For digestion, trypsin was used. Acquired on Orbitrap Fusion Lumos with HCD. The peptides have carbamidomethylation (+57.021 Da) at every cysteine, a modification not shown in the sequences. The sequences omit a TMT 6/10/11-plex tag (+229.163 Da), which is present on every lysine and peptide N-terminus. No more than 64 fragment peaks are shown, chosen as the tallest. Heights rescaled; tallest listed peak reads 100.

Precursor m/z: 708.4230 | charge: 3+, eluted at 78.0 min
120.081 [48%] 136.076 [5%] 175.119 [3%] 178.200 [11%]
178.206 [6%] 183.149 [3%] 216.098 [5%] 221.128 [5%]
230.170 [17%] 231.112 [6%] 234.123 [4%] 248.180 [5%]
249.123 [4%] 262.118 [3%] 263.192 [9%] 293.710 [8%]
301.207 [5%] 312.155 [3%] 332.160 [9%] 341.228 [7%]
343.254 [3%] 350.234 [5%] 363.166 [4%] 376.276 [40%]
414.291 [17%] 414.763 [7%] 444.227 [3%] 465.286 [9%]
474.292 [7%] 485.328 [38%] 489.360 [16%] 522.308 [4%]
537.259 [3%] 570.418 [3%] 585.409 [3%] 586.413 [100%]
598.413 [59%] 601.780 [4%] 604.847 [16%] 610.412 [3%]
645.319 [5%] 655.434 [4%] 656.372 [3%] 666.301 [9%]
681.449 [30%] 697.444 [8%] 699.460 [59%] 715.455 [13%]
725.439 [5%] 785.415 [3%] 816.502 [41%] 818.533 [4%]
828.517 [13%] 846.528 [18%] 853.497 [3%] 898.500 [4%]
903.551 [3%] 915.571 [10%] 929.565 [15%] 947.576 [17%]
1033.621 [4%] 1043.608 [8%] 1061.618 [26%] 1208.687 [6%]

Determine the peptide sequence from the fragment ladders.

A neutral mass of 2122.247 Da follows from the precursor at m/z 708.4230 with charge 3+.

Reading from the C-terminal end, the y series starts at water plus a proton (19.018):
y1 376.276: +357.258 = K(+229.16)
y2 489.360: +113.084 = L/I
y3 586.413: +97.053 = P
y4 715.455: +129.042 = E
y5 816.502: +101.047 = T
y6 915.571: +99.069 = V
MH+ minus the last y ion: 1207.68 = residues left unassigned

b series, N-terminal end first, starting from the mass of a proton (1.007):
b1 301.207: +300.200 = A with the terminal +229.16
b2 414.291: +113.084 = L/I
b3 485.328: +71.037 = A
b4 598.413: +113.085 = L/I
b5 699.460: +101.047 = T
b6 846.528: +147.068 = F
b7 947.576: +101.048 = T
b8 1061.618: +114.042 = N
b9 1208.687: +147.069 = F

With a calculated mass of 2122.244 Da, ALAITFTNFVTEPLK is the matched peptide. Telling L from I takes more than these masses.

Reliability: 0.99
Identified fragments: [(376.276, "y1"), (489.360, "y2"), (586.413, "y3"), (293.710, "y3 2+"), (715.455, "y4"), (816.502, "y5"), (915.571, "y6"), (301.207, "b1"), (414.291, "b2"), (485.328, "b3"), (598.413, "b4"), (699.460, "b5"), (846.528, "b6"), (947.576, "b7"), (1061.618, "b8"), (1208.687, "b9"), (697.444, "y4-H2O"), (681.449, "b5-H2O"), (828.517, "b6-H2O"), (929.565, "b7-H2O"), (1043.608, "b8-H2O"), (570.418, "a4"), (818.533, "a6"), (1033.621, "a8"), (216.098, "internal TN"), (221.128, "internal TF-CO"), (231.112, "internal TF-H2O"), (234.123, "internal NF-CO"), (249.123, "internal TF"), (262.118, "internal NF"), (363.166, "internal FTN"), (120.081, "imm. F"), (230.170, "tag ion")]